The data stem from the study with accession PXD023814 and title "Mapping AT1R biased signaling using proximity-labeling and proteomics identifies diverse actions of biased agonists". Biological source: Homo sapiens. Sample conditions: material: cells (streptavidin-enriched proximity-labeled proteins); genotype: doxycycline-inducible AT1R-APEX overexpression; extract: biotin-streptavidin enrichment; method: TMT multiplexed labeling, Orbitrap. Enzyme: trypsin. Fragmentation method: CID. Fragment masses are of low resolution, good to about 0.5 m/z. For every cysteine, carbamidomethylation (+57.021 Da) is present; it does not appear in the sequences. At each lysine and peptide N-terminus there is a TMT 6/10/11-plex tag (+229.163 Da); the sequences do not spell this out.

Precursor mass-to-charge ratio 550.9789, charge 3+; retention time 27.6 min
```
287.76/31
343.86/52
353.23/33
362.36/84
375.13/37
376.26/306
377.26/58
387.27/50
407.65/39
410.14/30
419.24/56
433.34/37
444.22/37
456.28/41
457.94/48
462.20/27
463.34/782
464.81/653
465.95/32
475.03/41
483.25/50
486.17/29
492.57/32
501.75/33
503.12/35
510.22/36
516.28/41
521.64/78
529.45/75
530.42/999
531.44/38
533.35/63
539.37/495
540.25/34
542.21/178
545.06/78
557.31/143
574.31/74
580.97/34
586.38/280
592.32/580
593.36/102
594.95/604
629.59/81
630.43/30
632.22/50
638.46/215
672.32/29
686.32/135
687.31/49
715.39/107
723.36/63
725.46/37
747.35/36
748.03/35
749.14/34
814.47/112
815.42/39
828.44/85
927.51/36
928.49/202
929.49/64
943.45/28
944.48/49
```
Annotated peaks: 376.26: y1+ +K, 463.34: y2+ +S, 592.32: y3+ +E, 723.36: y4+ +M, 362.36: y4++, 419.24: y5++ +N, 483.25: y6++ +Q, 444.22: b2+ +TL, 557.31: b3+ +L, 686.32: b4+ +E, 814.47: b5+ +Q, 928.49: b6+ +N, 464.81: b6++, 530.42: b7++ +M, 594.95: b8++ +E, 638.46: b9++ +S, 574.31: y3-H2O+, 539.37: b3-H2O+, 629.59: b9-H2O++, 529.45: a3+, 377.26: y1+ iso1, 540.25: b3-H2O+ iso1, 593.36: y3+ iso1, 687.31: b4+ iso1, 815.42: b5+ iso1, 929.49: b6+ iso1
Candidate sequences:
#1 TLLEQNMESK - 90%
Mods: only the fixed ones
Molecular formula: C65[13C]8H125N15[15N]2O23S
Monoisotopic mass: 1649.9064 Da
Precursor error: +5.1 ppm
Matched intensity: 75%
Protein match: Girdin (CCDC88A, Q3V6T2)
Protein positions: 1340-1349
Taxon: Homo sapiens
Observed mass: 1649.915 Da
Residues whose order the peaks leave open: T1-L2